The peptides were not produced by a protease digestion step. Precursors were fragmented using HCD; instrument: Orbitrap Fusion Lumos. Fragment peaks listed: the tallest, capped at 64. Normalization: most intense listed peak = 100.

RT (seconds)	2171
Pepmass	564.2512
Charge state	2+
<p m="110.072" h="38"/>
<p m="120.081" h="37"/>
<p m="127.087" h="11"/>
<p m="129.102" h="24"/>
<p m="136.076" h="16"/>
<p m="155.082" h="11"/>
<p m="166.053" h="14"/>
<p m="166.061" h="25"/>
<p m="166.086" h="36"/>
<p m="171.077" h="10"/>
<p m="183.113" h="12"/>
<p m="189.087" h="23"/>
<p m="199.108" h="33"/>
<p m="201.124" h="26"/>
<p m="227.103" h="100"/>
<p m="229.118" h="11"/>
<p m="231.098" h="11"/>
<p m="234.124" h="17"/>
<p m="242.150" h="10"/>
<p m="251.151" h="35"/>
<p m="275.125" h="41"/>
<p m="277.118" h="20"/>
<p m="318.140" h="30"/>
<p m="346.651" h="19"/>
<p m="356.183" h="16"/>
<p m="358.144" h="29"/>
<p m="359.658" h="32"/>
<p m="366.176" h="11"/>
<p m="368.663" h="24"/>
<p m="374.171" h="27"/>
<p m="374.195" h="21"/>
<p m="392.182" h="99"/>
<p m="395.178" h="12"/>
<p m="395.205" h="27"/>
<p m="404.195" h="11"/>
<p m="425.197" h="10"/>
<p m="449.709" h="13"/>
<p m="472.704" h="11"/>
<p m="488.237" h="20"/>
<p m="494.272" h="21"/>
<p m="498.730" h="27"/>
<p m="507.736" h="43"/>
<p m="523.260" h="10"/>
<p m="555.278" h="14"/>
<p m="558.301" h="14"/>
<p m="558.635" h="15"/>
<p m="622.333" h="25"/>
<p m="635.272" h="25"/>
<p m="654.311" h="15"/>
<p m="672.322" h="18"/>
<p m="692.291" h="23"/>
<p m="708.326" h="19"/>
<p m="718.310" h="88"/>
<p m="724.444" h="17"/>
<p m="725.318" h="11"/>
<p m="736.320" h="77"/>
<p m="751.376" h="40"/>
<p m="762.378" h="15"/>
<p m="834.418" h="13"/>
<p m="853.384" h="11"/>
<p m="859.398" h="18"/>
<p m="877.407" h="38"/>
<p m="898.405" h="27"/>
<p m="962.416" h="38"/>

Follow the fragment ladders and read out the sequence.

The neutral mass of the precursor (m/z 564.2512, 2+) is 1126.488 Da.

y series, read from the C-terminus, beginning at water plus a proton (19.018):
y1 166.086: +147.068 = F
y3 392.182: +226.096 = a gap consistent with E + P
y ion 853.384: +461.202 = a gap of unknown composition
From the final y ion to the full peptide (MH+): 274.11 = maybe H + H

b fragments, read from the N-terminus, starting with one proton (1.007):
b2 275.125: +274.118 = maybe H + H
b3 374.195: +99.070 = V
b4 488.237: +114.042 = N
b5 635.272: +147.035 = M(+15.99)
b6 736.320: +101.048 = T
b8 962.416: +226.096 = a gap consistent with E + P
Last b ion to whole peptide (MH+, less water): 147.07 = F

Reading, N- to C-terminus: [274.118 Da]VNM[Oxidation]T[226.096 Da]F (unresolved stretches are given as masses).

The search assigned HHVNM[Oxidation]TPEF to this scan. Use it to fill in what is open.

- HH: calculated 274.118, observed 274.118
- PE: calculated 226.095, observed 226.096
Its calculated mass is 1126.487 Da, and the precursor gives 1126.488.

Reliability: 0.99
Explained peaks:
m/z 110.07: imm. H
m/z 120.08: imm. F
m/z 166.09: y1+
m/z 199.11: TP internal
m/z 227.10: PE internal
m/z 275.13: b2+
m/z 277.12: y2-H2O+
m/z 318.14: b5++
m/z 356.18: b3-H2O+
m/z 359.66: b6-H2O++
m/z 368.66: b6++
m/z 374.17: y3-H2O+
m/z 374.20: b3+
m/z 392.18: y3+
m/z 472.70: b8-H2O++
m/z 488.24: b4+
m/z 635.27: b5+
m/z 672.32: b6-CH4SO+
m/z 708.33: a6+
m/z 718.31: b6-H2O+
m/z 736.32: b6+
m/z 853.38: y7+
m/z 962.42: b8+
Looks chimeric with: EVM[Oxidation]EQVRGY, 2+, precursor 563.76. Ions: b2+ 229.12, y3+ 395.21, y4+ 494.27, y5+ 622.33, y6+ 751.38, y7+ 898.41